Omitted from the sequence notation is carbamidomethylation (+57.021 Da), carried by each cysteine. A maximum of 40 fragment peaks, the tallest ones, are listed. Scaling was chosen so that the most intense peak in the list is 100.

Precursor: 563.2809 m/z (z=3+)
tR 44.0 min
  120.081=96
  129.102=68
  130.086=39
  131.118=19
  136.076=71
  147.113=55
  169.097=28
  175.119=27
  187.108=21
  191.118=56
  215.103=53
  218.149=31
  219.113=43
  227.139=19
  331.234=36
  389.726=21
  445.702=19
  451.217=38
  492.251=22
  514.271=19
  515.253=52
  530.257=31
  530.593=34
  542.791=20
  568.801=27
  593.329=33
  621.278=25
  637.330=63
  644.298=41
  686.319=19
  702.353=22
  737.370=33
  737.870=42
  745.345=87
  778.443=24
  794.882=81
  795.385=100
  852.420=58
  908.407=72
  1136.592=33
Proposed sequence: VDAEHGATEGKFDLAK
Chance of being right: 0.99
Other candidates: none
Modified residues: none
Intensity explained: 55%
Cleavages seen: 9 of 15
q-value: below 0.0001
Measured neutral mass: 1686.821 Da
Residues whose order the peaks leave open: A3-E4, G6-E9, G10-K11, F12-D13
Peak identities: 795.385 [y(15)(2+) isotope], 120.081 [Imm-F], 794.882 [y(15)(2+)], 129.102 [y(1)-H2O], 637.330 [y(12)(2+)], 147.113 [y(1)], 215.103 [b(2)], 737.870 [y(14)(2+) isotope], 130.086 [y(1)-NH3], 331.234 [y(3)], 530.593 [y(15)(3+) isotope], 1136.592 [y(11)], 593.329 [y(5)], 737.370 [y(14)(2+)], 530.257 [y(15)(3+)], 218.149 [y(2)], 568.801 [y(11)(2+)], 778.443 [y(7)], 187.108 [a(2)], 389.726 [y(7)(2+)]

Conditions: Sample details: organism: human gut microbiota; material: fecal microbes (stool). Peptides were generated by digestion with trypsin. Instrument and fragmentation method: Orbitrap Fusion, HCD.